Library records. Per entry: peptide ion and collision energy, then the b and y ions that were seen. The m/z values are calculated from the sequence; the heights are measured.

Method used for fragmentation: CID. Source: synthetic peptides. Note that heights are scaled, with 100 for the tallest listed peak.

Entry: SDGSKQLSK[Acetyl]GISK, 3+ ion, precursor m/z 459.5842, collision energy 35
587.843=100% y11^2
203.066=11% b2
404.250=10% y4
661.388=10% y6
574.356=8% y5
515.762=6% b10^2
559.332=5% y10^2
331.198=4% y6^2
387.740=4% y7^2
645.357=4% y12^2
234.145=3% y2
358.682=3% b7^2
402.198=3% b8^2
603.273=3% b6
347.120=2% b4
487.251=2% b9^2
572.304=2% b11^2
615.820=2% b12^2
774.472=2% y7
287.682=1% y5^2
475.215=1% b5
716.357=1% b7

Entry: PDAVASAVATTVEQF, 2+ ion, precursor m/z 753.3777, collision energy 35
795.388=100% y7
711.367=99% b8
883.452=55% b10
623.304=52% y5
724.351=40% y6
782.404=33% b9
894.457=23% y8
612.299=20% b7
423.187=11% y3
1052.526=11% y10
1083.568=11% b12
522.256=9% y4
965.494=8% y9
984.500=8% b11
454.230=7% b5
1123.563=7% y11
1212.611=7% b13
383.193=6% b4
541.262=6% b6
294.145=5% y2
284.124=3% b3
1222.631=2% y12
1340.669=2% b14

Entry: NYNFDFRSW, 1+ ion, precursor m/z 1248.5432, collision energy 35
595.299=100% y4
957.421=21% b7
1044.453=11% b8
1134.500=4% y8
539.225=3% b4
801.320=3% b6
971.437=3% y7
448.230=2% y3
654.252=2% b5
710.326=2% y5
857.394=2% y6

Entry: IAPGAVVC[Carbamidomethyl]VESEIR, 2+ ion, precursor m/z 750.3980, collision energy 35
658.337=100% y12^2
991.488=7% y8
892.419=5% y7
1090.556=4% y9
504.278=3% y4
509.308=3% b6
608.377=3% b7
693.856=3% y13^2
633.320=2% y5
732.389=2% y6
996.518=2% b10
288.203=1% y2
867.476=1% b9
1315.667=1% y12

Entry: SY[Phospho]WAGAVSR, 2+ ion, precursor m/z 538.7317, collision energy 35
489.278=100% y5
746.394=92% y7
517.148=76% b3
331.069=62% b2
560.315=50% y6
361.219=43% y3
588.185=43% b4
262.151=35% y2
815.312=34% b7
716.244=23% b6
432.257=16% y4
245.143=11% y5^2
373.701=11% y7^2
216.632=9% y4^2
645.207=9% b5
495.216=8% y8^2
175.119=6% y1
902.344=6% b8

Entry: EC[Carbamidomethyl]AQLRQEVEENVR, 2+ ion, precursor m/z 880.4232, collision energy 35
815.902=100% y13^2
1243.574=24% b10
745.384=20% y6
517.273=19% y4
1015.463=19% b8
1002.485=15% y8
388.230=12% y3
735.887=11% y12^2
1372.616=11% b11
646.315=8% y5
758.361=8% b6
1114.531=8% b9
793.367=7% b13^2
1585.728=7% b13
1486.659=5% b12
579.797=4% y9^2
622.290=3% b10^2
636.339=3% y10^2
686.812=3% b11^2
700.368=3% y11^2
743.833=3% b12^2
874.427=3% y7
886.420=3% b7
361.118=1% b3
489.176=1% b4
602.260=1% b5

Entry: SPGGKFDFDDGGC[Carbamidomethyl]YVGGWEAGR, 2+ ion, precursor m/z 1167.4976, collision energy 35
1268.548=100% y12
1075.455=98% y20^2
1066.448=70% b10
1383.575=51% y13
732.342=38% y7
1046.945=32% y19^2
1645.670=30% y15
1123.469=27% b11
951.421=25% b9
1602.653=20% b15
1498.602=19% y14
1760.697=18% y16
1907.765=16% y17
689.325=13% b7
994.474=13% y9
831.411=12% y8
836.394=9% b8
1018.434=9% y18^2
1211.526=8% y11
1503.584=7% b14
675.321=6% y6
618.299=5% y5
1080.442=5% b21^2
1154.505=5% y10
1340.521=5% b13
432.220=4% y4
1051.931=4% b20^2
574.298=3% b6
670.764=3% b13^2
749.804=3% y14^2
858.852=3% b17^2
880.852=3% y16^2
1016.413=3% b19^2
1659.674=3% b16
427.230=2% b5
590.749=2% b12^2
752.296=2% b14^2
801.830=2% b15^2
1180.491=2% b12
1716.696=2% b17
1902.775=2% b18
823.339=1% y15^2
830.341=1% b16^2
954.386=1% y17^2

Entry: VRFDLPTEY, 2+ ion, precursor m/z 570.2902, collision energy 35
631.356=100% b5
509.224=77% y4
479.753=66% b8^2
958.499=64% b8
829.457=23% b7
182.081=13% y1
518.272=8% b4
311.124=5% y2
622.308=4% y5
728.409=4% b6
415.232=3% b7^2
884.404=3% y7
256.177=2% b2
364.708=2% b6^2
412.171=2% y3

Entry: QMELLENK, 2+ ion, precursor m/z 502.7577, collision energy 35
390.198=100% y3
261.156=67% y2
745.409=37% y6
616.366=34% y5
373.208=27% y6^2
389.149=13% b3
438.728=10% y7^2
260.106=7% b2
615.317=7% b5
744.360=7% b6
858.403=2% b7
876.450=2% y7
147.113=1% y1

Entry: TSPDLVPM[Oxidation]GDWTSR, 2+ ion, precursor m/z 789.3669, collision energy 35
965.415=100% y8
695.327=51% y12^2
613.319=27% b6
1064.483=11% y9
514.251=3% b5
549.278=2% y4
710.372=2% b7
721.326=2% y6
1177.567=2% y10
857.407=1% b8